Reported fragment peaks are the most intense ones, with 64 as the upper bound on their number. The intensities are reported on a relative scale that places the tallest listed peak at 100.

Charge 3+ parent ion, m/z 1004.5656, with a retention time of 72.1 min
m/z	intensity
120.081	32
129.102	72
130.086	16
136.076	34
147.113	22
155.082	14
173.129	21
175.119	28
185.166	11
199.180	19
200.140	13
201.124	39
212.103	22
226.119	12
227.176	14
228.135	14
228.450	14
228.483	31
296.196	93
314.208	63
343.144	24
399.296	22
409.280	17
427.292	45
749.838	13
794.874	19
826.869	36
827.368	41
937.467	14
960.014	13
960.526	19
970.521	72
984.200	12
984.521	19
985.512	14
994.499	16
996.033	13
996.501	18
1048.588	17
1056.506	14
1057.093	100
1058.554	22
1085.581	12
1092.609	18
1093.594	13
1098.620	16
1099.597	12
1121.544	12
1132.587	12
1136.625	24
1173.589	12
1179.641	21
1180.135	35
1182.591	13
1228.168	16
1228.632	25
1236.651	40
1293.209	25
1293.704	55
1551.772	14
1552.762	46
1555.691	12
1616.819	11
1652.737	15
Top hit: ISIIINSSAPPHTILNELKPEQVEQLK [probable]
Modified residues: none
Chemical formula: C135H227N35O42
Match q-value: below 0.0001
Residues the ladder does not order: I1-S2, P10-L18, P20-L26
Peak annotations: 147.113 -> y1 | 970.521 -> y8 | 1098.620 -> y9 | 1057.093 -> y18++ | 1092.609 -> y19++ | 1179.641 -> y21++ | 1236.651 -> y22++ | 1293.209 -> y23++ | 201.124 -> b2 | 314.208 -> b3 | 427.292 -> b4 | 129.102 -> y1-H2O | 130.086 -> y1-NH3 | 1048.588 -> y18-NH3++ | 1228.168 -> y22-NH3++ | 296.196 -> b3-H2O | 409.280 -> b4-H2O | 173.129 -> a2 | 399.296 -> a4 | 1180.135 -> y21++ iso1 | 1293.704 -> y23++ iso1

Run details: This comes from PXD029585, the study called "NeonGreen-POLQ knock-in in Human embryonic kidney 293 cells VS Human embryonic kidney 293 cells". The material is from Homo sapiens. Experimental condition: strain: HEK-293T; material: nuclear extract; extract: mNeonGreen-Trap immunoprecipitation. Protease used: trypsin. Instrument = Orbitrap Exploris 480; fragmentation = HCD.